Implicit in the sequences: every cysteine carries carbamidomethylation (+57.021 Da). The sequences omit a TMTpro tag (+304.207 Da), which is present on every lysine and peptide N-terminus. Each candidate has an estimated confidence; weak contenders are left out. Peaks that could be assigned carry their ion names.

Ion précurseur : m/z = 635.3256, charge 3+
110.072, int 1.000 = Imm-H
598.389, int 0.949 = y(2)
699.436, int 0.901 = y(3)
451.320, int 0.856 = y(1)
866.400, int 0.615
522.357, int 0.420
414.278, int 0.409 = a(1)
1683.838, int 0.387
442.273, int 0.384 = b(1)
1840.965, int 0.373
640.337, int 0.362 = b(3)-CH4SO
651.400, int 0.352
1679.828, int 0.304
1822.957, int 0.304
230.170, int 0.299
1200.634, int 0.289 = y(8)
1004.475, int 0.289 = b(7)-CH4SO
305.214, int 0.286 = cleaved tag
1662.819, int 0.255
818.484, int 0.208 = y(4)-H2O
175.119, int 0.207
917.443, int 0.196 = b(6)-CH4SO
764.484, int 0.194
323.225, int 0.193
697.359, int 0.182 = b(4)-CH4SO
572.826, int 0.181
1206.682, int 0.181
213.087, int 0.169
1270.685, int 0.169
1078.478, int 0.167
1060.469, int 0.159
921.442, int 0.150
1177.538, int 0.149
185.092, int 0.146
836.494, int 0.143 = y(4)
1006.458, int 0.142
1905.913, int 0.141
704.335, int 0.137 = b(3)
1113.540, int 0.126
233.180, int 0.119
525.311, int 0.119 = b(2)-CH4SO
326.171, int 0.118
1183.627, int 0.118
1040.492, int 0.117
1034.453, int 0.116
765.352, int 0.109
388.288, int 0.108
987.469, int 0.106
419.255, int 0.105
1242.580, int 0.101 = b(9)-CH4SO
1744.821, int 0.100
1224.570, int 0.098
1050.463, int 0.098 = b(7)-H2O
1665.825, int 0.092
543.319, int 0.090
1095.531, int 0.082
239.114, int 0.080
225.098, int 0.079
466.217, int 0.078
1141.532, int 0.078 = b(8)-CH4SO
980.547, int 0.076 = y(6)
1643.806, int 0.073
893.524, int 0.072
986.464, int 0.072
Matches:
1. HM[Oxidation]N[Deamidated]GYGSHTFK, confident, 99%
Mods: oxidation on M2 and deamidation on N3
Chemical formula: C72[13C]14H128N18[15N]4O24S
Cleavages seen: 7 of 10
Observed mass: 1902.955 Da
Order taken from the database: M2-N3, G4-Y5, G6-S7

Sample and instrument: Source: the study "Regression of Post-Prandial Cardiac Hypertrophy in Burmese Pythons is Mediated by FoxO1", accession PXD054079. Sample species: Python bivittatus. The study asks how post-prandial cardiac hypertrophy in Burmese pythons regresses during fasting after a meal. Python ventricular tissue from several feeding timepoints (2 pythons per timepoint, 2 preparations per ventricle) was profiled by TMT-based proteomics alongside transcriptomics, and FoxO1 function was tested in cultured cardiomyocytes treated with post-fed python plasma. Sample details: material: heart ventricle tissue; mixed: pooled feeding timepoints (TMT multiplex). Digestion: trypsin. The experiment used Q Exactive HF-X as its mass spectrometer. These are deconvoluted peaks, so an ion of higher charge, the precursor included, can appear at its 1+ m/z.